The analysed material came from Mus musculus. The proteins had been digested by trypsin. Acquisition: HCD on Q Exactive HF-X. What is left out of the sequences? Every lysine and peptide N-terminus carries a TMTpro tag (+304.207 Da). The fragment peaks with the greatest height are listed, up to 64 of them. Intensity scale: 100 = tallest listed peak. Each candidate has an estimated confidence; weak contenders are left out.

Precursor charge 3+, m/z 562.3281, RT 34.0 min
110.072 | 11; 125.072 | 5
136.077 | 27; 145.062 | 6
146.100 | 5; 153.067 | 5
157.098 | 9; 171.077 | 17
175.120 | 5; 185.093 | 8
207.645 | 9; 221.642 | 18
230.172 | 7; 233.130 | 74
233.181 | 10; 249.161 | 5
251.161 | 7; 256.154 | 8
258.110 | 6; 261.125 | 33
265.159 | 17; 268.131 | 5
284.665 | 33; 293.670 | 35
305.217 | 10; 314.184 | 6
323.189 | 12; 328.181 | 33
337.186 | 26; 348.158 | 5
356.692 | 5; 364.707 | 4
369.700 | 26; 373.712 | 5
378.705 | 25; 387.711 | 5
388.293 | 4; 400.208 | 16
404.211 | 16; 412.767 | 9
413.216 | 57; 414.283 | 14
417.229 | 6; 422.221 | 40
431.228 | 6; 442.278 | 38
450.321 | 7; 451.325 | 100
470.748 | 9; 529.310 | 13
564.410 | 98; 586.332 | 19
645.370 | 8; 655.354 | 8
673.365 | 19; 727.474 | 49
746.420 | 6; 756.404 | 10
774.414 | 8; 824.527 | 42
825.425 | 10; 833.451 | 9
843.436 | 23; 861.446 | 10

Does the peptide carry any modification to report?
No, none.

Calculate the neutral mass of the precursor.
A neutral mass of 1683.962 Da follows from (m/z − 1.00728) × 3.

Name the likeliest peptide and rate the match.
HSGSTSPYLK - very strong

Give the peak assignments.
y1 451.325 | y2 564.410 | y3 727.474 | y4 824.527 | y4(2+) 412.767 | b1 442.278 | b1(2+) 221.642 | b2 529.310 | b2(2+) 265.159 | b3 586.332 | b3(2+) 293.670 | b4 673.365 | b4(2+) 337.186 | b5 774.414 | b5(2+) 387.711 | b6 861.446 | b6(2+) 431.228 | b2-H2O(2+) 256.154 | b3-H2O(2+) 284.665 | b4-H2O 655.354 | b4-H2O(2+) 328.181 | b5-H2O 756.404 | b5-H2O(2+) 378.705 | b6-H2O 843.436 | b6-H2O(2+) 422.221 | b7-H2O(2+) 470.748 | a1 414.283 | a4 645.370 | a5 746.420 | a6 833.451 | internal-SG 145.062 | internal-SP-CO 157.098 | internal-SP 185.093 | internal-PY-CO 233.130 | internal-PY 261.125 | internal-SPY 348.158 | immonium H 110.072 | immonium Y 136.077 | intact tag 305.217

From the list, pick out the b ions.
b1, b2, b3, b4, b5 and b6.

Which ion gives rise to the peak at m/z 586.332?
At m/z 586.332 the ion is b3, which denotes the first 3 residues (HSG), charge 1+.